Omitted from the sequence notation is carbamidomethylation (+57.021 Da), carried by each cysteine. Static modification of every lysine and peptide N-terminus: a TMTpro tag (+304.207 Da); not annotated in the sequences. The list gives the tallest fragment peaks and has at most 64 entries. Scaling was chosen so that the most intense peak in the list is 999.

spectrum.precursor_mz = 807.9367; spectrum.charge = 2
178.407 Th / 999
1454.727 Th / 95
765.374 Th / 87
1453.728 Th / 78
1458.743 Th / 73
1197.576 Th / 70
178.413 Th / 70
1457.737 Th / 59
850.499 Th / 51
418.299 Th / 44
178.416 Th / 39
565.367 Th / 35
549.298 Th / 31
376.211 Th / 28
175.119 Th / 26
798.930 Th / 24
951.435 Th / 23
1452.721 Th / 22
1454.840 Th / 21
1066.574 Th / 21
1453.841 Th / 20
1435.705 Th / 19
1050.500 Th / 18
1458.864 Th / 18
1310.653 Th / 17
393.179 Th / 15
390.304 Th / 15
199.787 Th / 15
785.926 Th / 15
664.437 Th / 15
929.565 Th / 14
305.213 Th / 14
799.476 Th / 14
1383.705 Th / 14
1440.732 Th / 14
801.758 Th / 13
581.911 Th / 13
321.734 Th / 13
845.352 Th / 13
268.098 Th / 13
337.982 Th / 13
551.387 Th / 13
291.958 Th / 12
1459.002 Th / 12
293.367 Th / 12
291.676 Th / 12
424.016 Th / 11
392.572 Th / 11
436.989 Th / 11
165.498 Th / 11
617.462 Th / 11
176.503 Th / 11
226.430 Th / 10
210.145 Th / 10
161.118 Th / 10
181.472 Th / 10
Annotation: {"175.119": "y1", "549.298": "y5", "765.374": "y7", "951.435": "y9", "1050.500": "y10", "1197.576": "y11", "418.299": "b1", "565.367": "b2", "664.437": "b3", "850.499": "b5", "1066.574": "b7", "390.304": "a1", "798.930": "p-H2O^2", "305.213": "cleaved tag"}
Top hit: LFVADSESSTVR
Conf.: firm
Mods: only the fixed ones
Formula: C64[13C]7H116N16[15N]2O24
Share of listed intensity explained: 20%
Backbone bonds with an ion: 6 of 11
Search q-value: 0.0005
Source protein: NHL repeat-containing protein 2 (NHLRC2, Q8NBF2)
Protein positions: 426-437
Termini: one end was not made by the enzyme
Residues the ladder does not order: A4-D5, S6-E7, S8-V11

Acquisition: Derived from Homo sapiens. The proteins were cleaved with trypsin. Setup: Orbitrap Fusion Lumos, HCD.